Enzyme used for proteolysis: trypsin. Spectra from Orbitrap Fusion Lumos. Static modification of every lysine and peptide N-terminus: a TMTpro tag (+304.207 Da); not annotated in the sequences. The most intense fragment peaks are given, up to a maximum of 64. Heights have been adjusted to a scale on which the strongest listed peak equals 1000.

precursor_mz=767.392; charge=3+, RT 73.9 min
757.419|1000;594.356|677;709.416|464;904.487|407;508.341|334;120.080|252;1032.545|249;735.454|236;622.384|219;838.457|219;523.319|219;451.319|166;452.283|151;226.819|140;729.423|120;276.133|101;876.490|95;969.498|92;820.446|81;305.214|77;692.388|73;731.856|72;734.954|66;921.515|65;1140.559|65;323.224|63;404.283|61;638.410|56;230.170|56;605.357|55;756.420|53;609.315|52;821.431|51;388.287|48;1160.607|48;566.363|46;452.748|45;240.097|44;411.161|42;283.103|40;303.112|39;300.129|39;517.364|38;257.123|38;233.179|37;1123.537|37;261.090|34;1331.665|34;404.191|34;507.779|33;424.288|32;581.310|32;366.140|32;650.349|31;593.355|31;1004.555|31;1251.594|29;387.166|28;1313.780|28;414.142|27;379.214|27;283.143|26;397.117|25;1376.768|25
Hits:
#1 FAAYFQQGNMESNGK [0.99]
Molecular formula: C90[13C]14H156N22[15N]4O30S
Share of listed intensity explained: 78%
Bonds covered: 13 of 14
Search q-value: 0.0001
Residues whose order the peaks leave open: G8-N9
Fragment matches: 451.319 is y1; 508.341 is y2; 622.384 is y3; 709.416 is y4; 838.457 is y5; 969.498 is y6; 1140.559 is y8; 452.283 is b1; 523.319 is b2; 594.356 is b3; 757.419 is b4; 904.487 is b5; 1032.545 is b6; 1160.607 is b7; 1331.665 is b9; 605.357 is y3-NH3; 692.388 is y4-NH3; 820.446 is y5-H2O; 821.431 is y5-NH3; 1123.537 is y8-NH3; 1251.594 is y9-NH3; 424.288 is a1; 566.363 is a3; 729.423 is a4; 876.490 is a5; 1004.555 is a6; 257.123 is QQ internal; 261.090 is ME internal; 276.133 is FQ internal; 300.129 is QGN internal; 303.112 is GNM internal; 404.191 is FQQ internal; 120.080 is immonium F; 305.214 is intact tag